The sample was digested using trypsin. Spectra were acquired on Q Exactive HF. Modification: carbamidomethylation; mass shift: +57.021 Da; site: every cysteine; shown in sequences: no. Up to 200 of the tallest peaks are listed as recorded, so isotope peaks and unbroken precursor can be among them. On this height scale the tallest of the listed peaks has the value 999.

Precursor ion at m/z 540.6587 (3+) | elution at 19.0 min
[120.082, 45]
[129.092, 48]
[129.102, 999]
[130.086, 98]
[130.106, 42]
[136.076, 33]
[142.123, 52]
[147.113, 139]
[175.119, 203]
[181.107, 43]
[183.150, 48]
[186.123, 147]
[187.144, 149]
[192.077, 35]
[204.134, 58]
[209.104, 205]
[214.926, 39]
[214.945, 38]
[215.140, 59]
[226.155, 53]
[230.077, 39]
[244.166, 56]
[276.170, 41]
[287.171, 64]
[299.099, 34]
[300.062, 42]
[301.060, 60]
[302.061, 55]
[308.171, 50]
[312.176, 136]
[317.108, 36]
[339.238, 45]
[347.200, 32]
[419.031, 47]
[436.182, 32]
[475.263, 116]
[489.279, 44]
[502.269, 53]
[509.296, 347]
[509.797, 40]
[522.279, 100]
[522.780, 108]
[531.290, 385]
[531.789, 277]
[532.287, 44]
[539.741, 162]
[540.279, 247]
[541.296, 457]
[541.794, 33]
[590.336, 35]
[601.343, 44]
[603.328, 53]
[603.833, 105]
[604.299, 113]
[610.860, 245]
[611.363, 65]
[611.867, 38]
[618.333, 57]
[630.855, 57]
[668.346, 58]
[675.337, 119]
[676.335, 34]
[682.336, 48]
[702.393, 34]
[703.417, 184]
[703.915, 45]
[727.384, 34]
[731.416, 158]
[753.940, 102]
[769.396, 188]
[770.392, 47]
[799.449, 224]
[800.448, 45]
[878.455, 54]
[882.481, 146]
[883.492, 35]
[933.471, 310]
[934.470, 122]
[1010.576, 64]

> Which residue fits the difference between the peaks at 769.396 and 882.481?
A difference of 113.085 is observed; it matches leucine or isoleucine (L/I), residue mass 113.084.

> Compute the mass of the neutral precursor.
(m/z − 1.00728) × 3 = 1618.954 Da.

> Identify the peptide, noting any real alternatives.
ITGKPIKLTQVEHR (0.99)

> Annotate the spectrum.
y1 = 175.119; a2 = 187.144; b2 = 215.140; a3 = 244.166; TGK internal = 287.171; y2 = 312.176; KPI internal = 339.238; y4-H2O = 522.279; y10^2+ = 610.860; y10^2+ isotope = 611.363; y10^2+ 2nd isotope = 611.867; y5 = 668.346; y12^2+ = 703.417; y12^2+ isotope = 703.915; y13^2+ = 753.940; y6 = 769.396; y7 = 882.481; y7 isotope = 883.492; y8 = 1010.576